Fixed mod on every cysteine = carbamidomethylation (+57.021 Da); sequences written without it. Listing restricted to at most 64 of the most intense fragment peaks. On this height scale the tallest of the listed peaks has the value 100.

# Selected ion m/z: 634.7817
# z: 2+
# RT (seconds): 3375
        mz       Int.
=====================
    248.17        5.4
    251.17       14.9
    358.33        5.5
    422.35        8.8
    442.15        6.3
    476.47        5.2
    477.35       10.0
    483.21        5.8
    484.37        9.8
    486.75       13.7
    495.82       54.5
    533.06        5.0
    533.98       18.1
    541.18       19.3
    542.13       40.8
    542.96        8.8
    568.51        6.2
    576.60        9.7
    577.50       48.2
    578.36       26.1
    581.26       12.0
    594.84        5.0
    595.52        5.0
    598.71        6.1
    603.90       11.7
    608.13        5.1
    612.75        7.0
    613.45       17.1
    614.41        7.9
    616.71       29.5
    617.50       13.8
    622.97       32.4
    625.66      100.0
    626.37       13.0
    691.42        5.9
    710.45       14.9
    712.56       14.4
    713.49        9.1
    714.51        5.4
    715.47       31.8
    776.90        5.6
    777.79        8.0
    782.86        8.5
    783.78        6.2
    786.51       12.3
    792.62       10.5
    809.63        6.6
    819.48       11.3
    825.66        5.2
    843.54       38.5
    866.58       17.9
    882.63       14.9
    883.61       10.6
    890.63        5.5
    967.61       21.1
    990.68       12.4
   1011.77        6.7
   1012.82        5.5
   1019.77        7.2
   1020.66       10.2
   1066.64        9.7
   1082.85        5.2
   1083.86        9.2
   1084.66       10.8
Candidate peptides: {"DYFGAHTYER[+10.0083]": 0.99}
Formula: C51[13C]6H75N11[15N]4O18 | Monoisotopic mass: 1267.5497 Da | Matched intensity: 41% | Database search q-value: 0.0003 | Protein match: 6-phosphogluconate dehydrogenase, decarboxylating (gnd, Q931R3) | Protein's organism: Staphylococcus aureus | Order not shown by the fragments: Y8-E9
Peak assignments: 251.17: a2, 358.33: y5²⁺, 422.35: y7²⁺, 477.35: y3, 483.21: b4, 495.82: y8²⁺, 577.50: y9²⁺, 578.36: y4, 625.66: precursor-H2O²⁺, 691.42: b6, 715.47: y5, 786.51: y6, 843.54: y7, 990.68: y8, 1084.66: b9

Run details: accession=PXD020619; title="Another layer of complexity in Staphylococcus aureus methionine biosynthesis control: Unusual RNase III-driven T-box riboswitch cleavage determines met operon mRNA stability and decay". Species: Staphylococcus aureus subsp. aureus str. Newman. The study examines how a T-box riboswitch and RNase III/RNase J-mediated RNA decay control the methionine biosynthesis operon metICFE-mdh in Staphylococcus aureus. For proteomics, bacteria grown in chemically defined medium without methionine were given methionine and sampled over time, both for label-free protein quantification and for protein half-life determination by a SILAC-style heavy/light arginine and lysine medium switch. Proteolytic enzyme: trypsin. The experiment used CID for fragmentation. Low-resolution MS/MS; allow 0.5 m/z on fragment masses.